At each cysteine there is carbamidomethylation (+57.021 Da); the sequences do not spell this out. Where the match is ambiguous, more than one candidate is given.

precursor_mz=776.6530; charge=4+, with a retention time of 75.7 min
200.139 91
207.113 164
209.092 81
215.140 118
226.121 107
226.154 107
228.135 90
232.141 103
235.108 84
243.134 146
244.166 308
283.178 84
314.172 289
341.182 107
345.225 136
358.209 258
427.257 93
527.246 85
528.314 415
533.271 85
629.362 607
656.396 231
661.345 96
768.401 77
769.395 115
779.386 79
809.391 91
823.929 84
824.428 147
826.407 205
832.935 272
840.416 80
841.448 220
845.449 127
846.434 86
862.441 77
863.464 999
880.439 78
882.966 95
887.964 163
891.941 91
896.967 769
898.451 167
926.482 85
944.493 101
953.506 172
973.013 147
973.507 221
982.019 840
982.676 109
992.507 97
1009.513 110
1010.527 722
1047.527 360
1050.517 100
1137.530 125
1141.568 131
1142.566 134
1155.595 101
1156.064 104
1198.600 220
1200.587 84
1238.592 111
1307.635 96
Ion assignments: y(2) 244.166, y(3) 358.209, y(5) 528.314, y(6) 629.362, y(8) 863.464, y(9) 1010.527, y(10) 1141.568, y(11) 1198.600, b(2) 243.134, b(3) 314.172, b(4) 427.257, b(6) 656.396, b(12)^2 661.345, b(15)^2 832.935, b(16)^2 896.967, b(17)^2 953.506, b(18)^2 982.019, b(19)^2 1047.527, y(2)-H2O 226.154, y(3)-NH3 341.182, y(8)-H2O 845.449, y(8)-NH3 846.434, y(9)-H2O 992.507, y(15)-H2O^2 826.407, y(16)-H2O^2 882.966, b(15)-H2O^2 823.929, b(15)-NH3^2 824.428, b(16)-H2O^2 887.964, b(17)-H2O^2 944.493, b(18)-H2O^2 973.013, b(18)-NH3^2 973.507, b(21)-H2O^2 1155.595, b(21)-NH3^2 1156.064, a(2) 215.140, internal LN-CO 200.139, internal FS-CO 207.113, internal LN 228.135, internal FS 235.108, y(10) iso1 1142.566
Possible identities:
1. LEALKTPGTWSHITEQIGMFSFTGLNPK - 99%
Modifications: none; Formula: C142H219N35O41S; Precursor mass error: -0.6 ppm; Source protein: Aspartate aminotransferase, cytoplasmic (Got1, P05201); Residues: 342-369; Species: Mus musculus

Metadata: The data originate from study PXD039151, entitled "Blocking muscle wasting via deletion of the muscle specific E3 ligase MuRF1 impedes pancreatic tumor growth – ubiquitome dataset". The sample material stems from Mus musculus. Tibialis anterior muscles pooled per group (3-6 mice), proteins extracted and trypsin digested, diGly (K-ε-GG) peptides enriched with the PTMScan Ubiquitin Remnant Motif kit, LC-MS/MS on Orbitrap Fusion Lumos. Sample conditions: material: tibialis anterior muscle (pooled); extract: diGly (K-ε-GG) ubiquitin remnant peptide enrichment. The peptides result from digestion with trypsin. Fragmentation was carried out by HCD, with Orbitrap Fusion Lumos as the instrument.